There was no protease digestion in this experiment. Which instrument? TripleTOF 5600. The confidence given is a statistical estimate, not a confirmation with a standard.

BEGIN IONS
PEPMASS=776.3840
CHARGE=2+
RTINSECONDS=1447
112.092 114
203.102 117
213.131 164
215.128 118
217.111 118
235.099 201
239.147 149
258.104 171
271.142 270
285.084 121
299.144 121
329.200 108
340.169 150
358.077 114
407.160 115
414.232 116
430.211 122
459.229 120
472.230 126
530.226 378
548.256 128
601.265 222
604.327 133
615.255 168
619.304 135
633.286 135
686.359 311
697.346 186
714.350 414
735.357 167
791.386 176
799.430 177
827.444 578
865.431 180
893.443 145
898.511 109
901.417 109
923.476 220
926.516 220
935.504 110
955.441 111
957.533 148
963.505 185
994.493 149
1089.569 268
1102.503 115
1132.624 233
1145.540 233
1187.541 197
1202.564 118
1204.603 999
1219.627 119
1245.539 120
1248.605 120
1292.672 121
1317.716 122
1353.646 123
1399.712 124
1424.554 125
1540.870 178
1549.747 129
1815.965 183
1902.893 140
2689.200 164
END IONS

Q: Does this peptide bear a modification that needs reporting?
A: No.

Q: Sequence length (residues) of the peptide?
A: Number of residues: 14.

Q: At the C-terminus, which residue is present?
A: Aspartate, written D.

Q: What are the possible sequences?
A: RDSNGAILVYDITD, 0.99

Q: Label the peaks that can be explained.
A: y2 235.10, b8²⁺ 414.23, b5 530.23, b6 601.27, a7 686.36, b7-NH3 697.35, b7 714.35, b8 827.44, a9 898.51, b9 926.52, b10 1089.57, b11-NH3 1187.54, b11 1204.60, b12 1317.72